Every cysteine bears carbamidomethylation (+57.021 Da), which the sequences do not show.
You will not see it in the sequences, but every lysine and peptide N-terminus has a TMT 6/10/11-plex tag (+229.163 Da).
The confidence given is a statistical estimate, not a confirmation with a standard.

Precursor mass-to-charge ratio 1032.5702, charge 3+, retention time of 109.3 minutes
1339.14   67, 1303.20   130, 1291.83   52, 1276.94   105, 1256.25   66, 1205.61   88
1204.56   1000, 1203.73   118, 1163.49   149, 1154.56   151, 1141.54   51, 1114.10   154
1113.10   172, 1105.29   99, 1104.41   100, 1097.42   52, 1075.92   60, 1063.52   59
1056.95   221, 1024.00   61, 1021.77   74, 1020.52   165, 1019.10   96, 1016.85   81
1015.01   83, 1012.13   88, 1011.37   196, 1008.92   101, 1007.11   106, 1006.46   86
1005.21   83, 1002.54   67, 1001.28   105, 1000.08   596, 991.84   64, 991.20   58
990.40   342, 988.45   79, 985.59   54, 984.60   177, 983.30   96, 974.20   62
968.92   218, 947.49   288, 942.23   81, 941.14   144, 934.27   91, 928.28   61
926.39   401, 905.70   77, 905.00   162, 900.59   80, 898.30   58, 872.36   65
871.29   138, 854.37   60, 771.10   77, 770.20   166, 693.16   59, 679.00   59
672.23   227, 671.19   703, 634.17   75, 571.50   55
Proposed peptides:
- LLEYPGPWGELATDNIILTVPTANLR, 90%
Mods: only the fixed ones
Precursor error: -0.6 ppm
Matched intensity: 35%
Backbone bonds with an ion: 6 of 25
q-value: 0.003
Protein: TRPM8 channel-associated factor 1 (Tcaf1, Q8BNE1)
Protein positions: 654-679
Protein's organism: Mus musculus
Neutral mass: 3094.689 Da
Stretches of unproven order: L1-E3, Y4-I16, P21-R26
Assigned peaks:
1339.14   67 <n/a>, 1303.20   130 <b22-H2O++>, 1291.83   52 <n/a>, 1276.94   105 <n/a>, 1256.25   66 <y23++>, 1205.61   88 <n/a>
1204.56   1000 <n/a>, 1203.73   118 <n/a>, 1163.49   149 <b19++>, 1154.56   151 <b19-H2O++>, 1141.54   51 <n/a>, 1114.10   154 <n/a>
1113.10   172 <b18++>, 1105.29   99 <n/a>, 1104.41   100 <n/a>, 1097.42   52 <n/a>, 1075.92   60 <n/a>, 1063.52   59 <n/a>
1056.95   221 <b17++>, 1024.00   61 <n/a>, 1021.77   74 <n/a>, 1020.52   165 <n/a>, 1019.10   96 <n/a>, 1016.85   81 <n/a>
1015.01   83 <n/a>, 1012.13   88 <n/a>, 1011.37   196 <n/a>, 1008.92   101 <n/a>, 1007.11   106 <n/a>, 1006.46   86 <n/a>
1005.21   83 <n/a>, 1002.54   67 <n/a>, 1001.28   105 <n/a>, 1000.08   596 <b16++>, 991.84   64 <n/a>, 991.20   58 <n/a>
990.40   342 <n/a>, 988.45   79 <n/a>, 985.59   54 <y9 M+1>, 984.60   177 <y9>, 983.30   96 <n/a>, 974.20   62 <n/a>
968.92   218 <n/a>, 947.49   288 <n/a>, 942.23   81 <n/a>, 941.14   144 <n/a>, 934.27   91 <b15-H2O++>, 928.28   61 <n/a>
926.39   401 <n/a>, 905.70   77 <n/a>, 905.00   162 <n/a>, 900.59   80 <n/a>, 898.30   58 <n/a>, 872.36   65 <y8 M+1>
871.29   138 <y8>, 854.37   60 <n/a>, 771.10   77 <y7 M+1>, 770.20   166 <y7>, 693.16   59 <n/a>, 679.00   59 <n/a>
672.23   227 <y6 M+1>, 671.19   703 <y6>, 634.17   75 <n/a>, 571.50   55 <n/a>

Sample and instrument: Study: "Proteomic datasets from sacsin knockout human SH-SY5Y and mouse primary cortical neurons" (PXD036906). Organism of origin: Mus musculus. Proteins were digested with trypsin. Fragmented using CID. Fragment masses are of low resolution, good to about 0.5 m/z.